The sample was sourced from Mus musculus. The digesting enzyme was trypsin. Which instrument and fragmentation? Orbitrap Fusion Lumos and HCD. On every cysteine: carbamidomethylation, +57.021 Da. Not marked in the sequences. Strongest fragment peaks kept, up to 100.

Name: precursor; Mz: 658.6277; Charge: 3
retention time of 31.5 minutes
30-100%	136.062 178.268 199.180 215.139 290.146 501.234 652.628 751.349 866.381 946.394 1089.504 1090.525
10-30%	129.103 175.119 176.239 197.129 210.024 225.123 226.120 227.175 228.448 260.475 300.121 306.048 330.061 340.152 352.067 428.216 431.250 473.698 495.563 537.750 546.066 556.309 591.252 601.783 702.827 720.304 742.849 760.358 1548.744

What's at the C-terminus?
Arginine, written R.

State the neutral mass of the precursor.
1972.861 Da = 3 × (m/z − 1.00728).

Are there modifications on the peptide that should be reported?
No modification to report.

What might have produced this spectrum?
EIDDPSDKKPEEWDDR
Confidence in the match: high, 99%
Other contenders: n/a

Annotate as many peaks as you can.
175.119 [y1] | 215.139 [a2] | 225.123 [b2-H2O] | 290.146 [y2] | 300.121 [int(DPS)] | 340.152 [b3-H2O] | 428.216 [int(PSDK)] | 473.698 [y7++] | 537.750 [y8++] | 556.309 [int(PSDKK)] | 591.252 [y4] | 601.783 [y9++] | 652.628 [precursor-H2O+++] | 702.827 [y11++] | 720.304 [y5] | 742.849 [y12-NH3++] | 751.349 [y12++] | 866.381 [y14++] | 946.394 [y7]

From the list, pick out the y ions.
y1, y2, y4, y5, y7, y8, y9, y11, y12 and y14.

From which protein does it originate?
Calmegin (Clgn, P52194), residues 266 to 281.

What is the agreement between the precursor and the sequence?
We calculate m/z 658.6290, so the error is -1.9 ppm.

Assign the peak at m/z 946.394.
m/z 946.394 is due to y7, that is, the last 7 residues (PEEWDDR), charge 1+.